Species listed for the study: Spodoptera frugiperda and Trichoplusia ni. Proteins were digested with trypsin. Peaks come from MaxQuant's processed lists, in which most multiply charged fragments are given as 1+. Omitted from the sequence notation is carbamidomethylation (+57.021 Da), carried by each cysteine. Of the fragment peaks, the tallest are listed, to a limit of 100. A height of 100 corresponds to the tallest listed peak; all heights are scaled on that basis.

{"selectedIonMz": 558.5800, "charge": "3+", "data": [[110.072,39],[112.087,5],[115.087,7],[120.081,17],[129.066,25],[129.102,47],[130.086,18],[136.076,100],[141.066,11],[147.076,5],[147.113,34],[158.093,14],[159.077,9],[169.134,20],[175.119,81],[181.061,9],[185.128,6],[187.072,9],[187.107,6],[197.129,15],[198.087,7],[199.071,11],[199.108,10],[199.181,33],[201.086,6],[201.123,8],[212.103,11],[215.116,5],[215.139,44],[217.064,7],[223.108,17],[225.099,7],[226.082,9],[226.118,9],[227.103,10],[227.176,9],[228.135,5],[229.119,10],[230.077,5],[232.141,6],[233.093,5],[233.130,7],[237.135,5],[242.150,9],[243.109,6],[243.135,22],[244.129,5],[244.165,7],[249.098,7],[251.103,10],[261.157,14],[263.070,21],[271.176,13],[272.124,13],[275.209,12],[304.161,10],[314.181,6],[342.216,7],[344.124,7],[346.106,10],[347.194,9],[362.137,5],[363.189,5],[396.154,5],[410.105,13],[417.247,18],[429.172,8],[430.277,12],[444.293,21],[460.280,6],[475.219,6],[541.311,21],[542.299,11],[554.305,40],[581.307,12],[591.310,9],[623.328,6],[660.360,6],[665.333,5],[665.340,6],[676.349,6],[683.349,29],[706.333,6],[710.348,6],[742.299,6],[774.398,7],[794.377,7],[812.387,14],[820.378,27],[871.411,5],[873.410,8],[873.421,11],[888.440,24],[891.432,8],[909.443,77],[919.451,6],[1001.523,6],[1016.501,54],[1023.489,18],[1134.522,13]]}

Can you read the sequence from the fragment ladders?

Precursor at m/z 558.5800 and 3+, hence neutral mass 1672.718 Da.

y series, reading in from the C-terminus, initial value water plus a proton (19.018):
y1 175.119: +156.101 = R
y2 304.161: +129.042 = E
y3 417.247: +113.086 = L/I
y4 554.305: +137.058 = H
y5 683.349: +129.044 = E
y6 812.387: +129.038 = E
y7 909.443: +97.056 = P
y8 1023.489: +114.046 = N
Step from the final y ion to the whole peptide (MH+): 650.24 = a gap (residues unknown)

Series: b; read from: N-terminus; start: a proton (1.007):
b2 263.070: +262.063 = maybe D + M(+15.99), or M + M; order not shown
b3 410.105: +147.035 = M(+15.99)

Across the two ladders, b 410.105 to the complement of y 1023.489: 241.14 = maybe L/I + Q; order not shown

That gives <262.063>M[+15.9949]<241.14>NPEEHLER; these steps do not settle the rest. Any L could be I.

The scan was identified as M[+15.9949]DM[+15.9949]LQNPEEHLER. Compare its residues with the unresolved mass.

262.063: M[+15.9949]D, 262.062 by calculation
241.14: LQ, 241.143 by calculation
Peptide mass: 1672.719 Da (calculated).

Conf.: confident, 99%
Matched peaks: 175.119: y1+, 909.443: y7+, 554.305: y4+, 110.072: imm. H, 683.349: y5+, 263.070: b2+, 1023.489: y8+, 417.247: y3+, 812.387: y6+, 158.093: y1-NH3+, 1134.522: y9-NH3+, 410.105: b3+, 199.071: b2-CH4SO+, 304.161: y2+, 346.106: b3-CH4SO+, 891.432: y7-H2O+, 794.377: y6-H2O+, 665.340: y5-H2O+, 706.333: y11++, 396.154: EEH internal, 112.087: imm. R-NH3